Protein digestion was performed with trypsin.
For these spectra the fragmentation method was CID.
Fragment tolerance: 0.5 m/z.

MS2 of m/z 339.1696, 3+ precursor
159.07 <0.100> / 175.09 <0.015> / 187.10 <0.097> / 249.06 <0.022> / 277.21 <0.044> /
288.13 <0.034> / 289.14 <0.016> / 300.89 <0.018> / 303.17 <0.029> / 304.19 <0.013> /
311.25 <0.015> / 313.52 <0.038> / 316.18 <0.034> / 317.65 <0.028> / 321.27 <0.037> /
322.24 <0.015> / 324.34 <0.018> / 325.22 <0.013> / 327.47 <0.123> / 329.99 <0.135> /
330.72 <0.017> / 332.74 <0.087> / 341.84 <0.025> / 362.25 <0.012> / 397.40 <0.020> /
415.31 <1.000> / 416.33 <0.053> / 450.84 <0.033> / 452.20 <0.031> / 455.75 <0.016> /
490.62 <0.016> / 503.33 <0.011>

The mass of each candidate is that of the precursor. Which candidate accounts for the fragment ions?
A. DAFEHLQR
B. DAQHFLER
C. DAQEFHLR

Result: A, DAFEHLQR.

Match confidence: very strong
Fragment matches:
303.17	y2
341.84	y5²⁺
415.31	y6²⁺
450.84	y7²⁺
187.10	b2
332.74	y5-H2O²⁺
316.18	b3-H2O
159.07	a2